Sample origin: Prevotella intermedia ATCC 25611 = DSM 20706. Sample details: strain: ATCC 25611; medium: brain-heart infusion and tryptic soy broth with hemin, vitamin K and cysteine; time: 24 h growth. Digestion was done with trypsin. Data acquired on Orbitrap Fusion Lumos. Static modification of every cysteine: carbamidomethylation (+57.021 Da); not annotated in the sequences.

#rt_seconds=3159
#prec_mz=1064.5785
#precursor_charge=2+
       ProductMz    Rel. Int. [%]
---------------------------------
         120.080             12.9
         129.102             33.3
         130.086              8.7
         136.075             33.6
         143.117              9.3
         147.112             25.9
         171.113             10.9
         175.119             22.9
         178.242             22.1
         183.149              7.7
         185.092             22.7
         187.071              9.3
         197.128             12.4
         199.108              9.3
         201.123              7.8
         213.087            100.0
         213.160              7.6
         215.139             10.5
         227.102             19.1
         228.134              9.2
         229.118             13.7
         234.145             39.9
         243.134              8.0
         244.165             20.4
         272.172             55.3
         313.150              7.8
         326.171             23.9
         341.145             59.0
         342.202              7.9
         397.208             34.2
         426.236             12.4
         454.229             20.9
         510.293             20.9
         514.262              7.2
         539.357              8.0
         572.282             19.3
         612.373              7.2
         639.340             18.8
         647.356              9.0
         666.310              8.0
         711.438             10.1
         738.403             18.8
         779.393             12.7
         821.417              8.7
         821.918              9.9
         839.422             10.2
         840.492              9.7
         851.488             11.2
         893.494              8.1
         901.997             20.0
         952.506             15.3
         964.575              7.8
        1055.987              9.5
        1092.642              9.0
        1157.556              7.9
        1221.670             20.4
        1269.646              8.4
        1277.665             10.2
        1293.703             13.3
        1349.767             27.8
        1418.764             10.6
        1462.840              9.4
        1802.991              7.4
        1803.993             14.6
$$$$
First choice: (+26)-ADIPENIKEQLIVELYSK (probable, 85%) / none of these (unlikely, 15%)
PTMs: an acetaldehyde adduct on the N-terminus
Calculated monoisotopic mass: 2127.1463 Da
Mass error: -1.8 ppm
Bond coverage: 13 of 17
Protein: Small ribosomal subunit protein uS4 (rpsD, A0A0H5BM77)
Location: 184-201
Protein's organism: Prevotella intermedia
Measured neutral mass: 2127.142 Da
Fragment ions: 213.087 -> b2+, 341.145 -> internal PEN, 234.145 -> y2+, 397.208 -> y3+, 136.075 -> imm. Y, 129.102 -> y1-H2O+, 1349.767 -> y11+, 147.112 -> y1+, 326.171 -> b3+, 185.092 -> a2+, 510.293 -> y4+, 454.229 -> internal IPEN, 1221.670 -> y10+, 901.997 -> y15++, 227.102 -> internal PE, 639.340 -> y5+, 738.403 -> y6+, 1803.993 -> y15+ M+1, 229.118 -> internal DI, 779.393 -> b7+, 851.488 -> y7+, 215.139 -> internal EL-CO, 1277.665 -> b11+, 1462.840 -> y12+, 199.108 -> internal PE-CO, 228.134 -> internal NI, 130.086 -> y1-NH3+, 666.310 -> b6+, 243.134 -> internal EL, 342.202 -> internal IVE, 201.123 -> internal DI-CO, 964.575 -> y8+, 213.160 -> internal IV, 1802.991 -> y15+